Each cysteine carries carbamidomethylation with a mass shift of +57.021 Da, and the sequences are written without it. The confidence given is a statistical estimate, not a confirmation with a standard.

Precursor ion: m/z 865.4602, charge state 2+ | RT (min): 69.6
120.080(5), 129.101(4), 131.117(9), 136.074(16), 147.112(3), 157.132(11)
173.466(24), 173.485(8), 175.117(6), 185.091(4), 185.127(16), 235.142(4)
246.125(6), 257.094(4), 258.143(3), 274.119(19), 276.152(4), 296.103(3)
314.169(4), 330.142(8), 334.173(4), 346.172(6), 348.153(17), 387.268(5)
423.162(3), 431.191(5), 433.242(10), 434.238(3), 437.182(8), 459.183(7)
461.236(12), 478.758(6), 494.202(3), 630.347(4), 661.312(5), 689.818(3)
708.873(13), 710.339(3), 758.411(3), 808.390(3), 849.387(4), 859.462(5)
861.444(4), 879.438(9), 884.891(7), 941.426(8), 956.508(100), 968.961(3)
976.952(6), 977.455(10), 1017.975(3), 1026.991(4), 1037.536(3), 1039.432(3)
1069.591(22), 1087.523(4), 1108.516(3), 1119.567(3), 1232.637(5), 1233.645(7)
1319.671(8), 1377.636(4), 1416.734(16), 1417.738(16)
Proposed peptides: {"IAEPSYLPTQQDVLR": "99%"}
Matched intensity: 55%
Bonds covered: 10 of 14
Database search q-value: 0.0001
Measured neutral mass: 1728.906 Da
Order taken from the database: I1-A2, S5-Y6, Q11-D12, V13-L14
Peak identities:
* 136.074 = imm(Y)
* 157.132 = a2
* 175.117 = y1
* 185.091 = internal PS
* 185.127 = b2
* 314.169 = b3
* 330.142 = internal PSY-H2O
* 348.153 = internal PSY
* 387.268 = y3
* 461.236 = internal PSYL
* 478.758 = y8++
* 630.347 = y5
* 661.312 = b6
* 708.873 = y12++
* 758.411 = y6
* 859.462 = y7
* 956.508 = y8
* 1069.591 = y9
* 1319.671 = y11
* 1416.734 = y12
* 1417.738 = y12 iso1

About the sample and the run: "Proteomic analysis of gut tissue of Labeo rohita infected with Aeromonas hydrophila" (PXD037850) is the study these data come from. Sample species: Labeo rohita. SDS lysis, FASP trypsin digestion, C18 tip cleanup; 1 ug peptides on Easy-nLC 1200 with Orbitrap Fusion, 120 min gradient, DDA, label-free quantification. Experimental condition: material: intestine tissue; treatment: vehicle (PBS injection); time: 48 hours post infection. The protease here was trypsin. How were the spectra acquired? On Orbitrap Fusion, using HCD.